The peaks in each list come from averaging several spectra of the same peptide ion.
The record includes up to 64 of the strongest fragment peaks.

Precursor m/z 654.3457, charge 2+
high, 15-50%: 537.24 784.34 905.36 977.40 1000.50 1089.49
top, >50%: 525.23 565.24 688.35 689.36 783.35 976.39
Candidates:
1) PQVAEPPEGALTV 90%
Mods: none; Molecular formula: C58H94N14O20; Monoisotopic mass: 1306.6769 Da; Share of listed intensity explained: 62%
Ions assigned: 525.23 is b5 | 783.35 is y8 | 784.34 is y8 13C | 905.36 is b9 | 976.39 is b10 | 977.40 is b10 13C | 1089.49 is b11

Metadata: Species sampled: Zea mays. Fragmentation: HCD. Fragment masses are of low resolution, good to about 0.5 m/z.